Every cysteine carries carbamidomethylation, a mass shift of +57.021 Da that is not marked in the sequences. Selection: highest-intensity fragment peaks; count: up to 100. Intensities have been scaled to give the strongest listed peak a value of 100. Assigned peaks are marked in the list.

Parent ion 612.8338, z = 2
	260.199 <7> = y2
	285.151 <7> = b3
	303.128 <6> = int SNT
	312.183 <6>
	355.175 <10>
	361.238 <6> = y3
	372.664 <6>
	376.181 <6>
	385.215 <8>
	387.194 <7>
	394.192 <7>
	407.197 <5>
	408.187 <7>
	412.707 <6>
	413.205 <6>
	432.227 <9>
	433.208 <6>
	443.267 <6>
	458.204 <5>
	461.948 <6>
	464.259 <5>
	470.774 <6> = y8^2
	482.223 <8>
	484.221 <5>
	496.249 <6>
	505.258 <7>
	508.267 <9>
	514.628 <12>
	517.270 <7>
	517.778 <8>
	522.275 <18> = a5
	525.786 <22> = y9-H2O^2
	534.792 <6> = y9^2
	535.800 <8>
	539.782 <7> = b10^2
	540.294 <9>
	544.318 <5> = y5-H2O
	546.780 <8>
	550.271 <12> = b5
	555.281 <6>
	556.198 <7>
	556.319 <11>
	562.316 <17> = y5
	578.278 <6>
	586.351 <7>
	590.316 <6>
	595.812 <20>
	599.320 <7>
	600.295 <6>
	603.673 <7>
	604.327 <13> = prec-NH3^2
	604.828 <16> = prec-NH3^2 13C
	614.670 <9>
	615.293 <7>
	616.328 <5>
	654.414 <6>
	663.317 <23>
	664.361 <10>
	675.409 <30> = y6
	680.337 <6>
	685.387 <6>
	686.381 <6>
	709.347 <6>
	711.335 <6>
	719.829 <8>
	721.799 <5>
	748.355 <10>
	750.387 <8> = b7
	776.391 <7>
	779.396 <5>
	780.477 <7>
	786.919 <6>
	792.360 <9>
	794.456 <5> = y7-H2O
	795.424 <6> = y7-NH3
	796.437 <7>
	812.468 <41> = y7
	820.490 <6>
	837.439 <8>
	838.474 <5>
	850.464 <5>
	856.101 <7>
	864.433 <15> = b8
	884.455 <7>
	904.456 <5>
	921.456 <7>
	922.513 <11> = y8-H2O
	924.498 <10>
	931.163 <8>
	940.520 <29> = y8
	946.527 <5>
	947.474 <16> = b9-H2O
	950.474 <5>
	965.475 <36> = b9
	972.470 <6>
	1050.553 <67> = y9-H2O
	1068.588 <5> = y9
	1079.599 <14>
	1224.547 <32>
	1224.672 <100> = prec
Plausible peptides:
- GVQQHLSNTLK [0.99]
Modifications: none; Elemental formula: C52H89N17O17; Calculated mass: 1223.6622 Da; Share of listed intensity explained: 48%; Bond coverage: 9 of 10; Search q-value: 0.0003; Species: Mus musculus; Observed mass: 1223.653 Da; Stretches of unproven order: G1-V2

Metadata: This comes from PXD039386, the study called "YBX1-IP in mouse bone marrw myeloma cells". Taxonomy: Mus musculus. Cell lysis, YBX1 immunoprecipitation, SDS-PAGE, in-gel reduction (DTT), alkylation (iodoacetamide) and trypsin digestion, peptide extraction with acetonitrile/formic acid; LC-MS/MS on Q Exactive HF. Experimental condition: material: bone marrow myeloma cells; treatment: immunoprecipitation with anti-YBX1 antibody; extract: YBX1 immunoprecipitate, in-gel trypsin digest. Enzyme: trypsin. Instrument: Q Exactive HF (fragmentation by CID).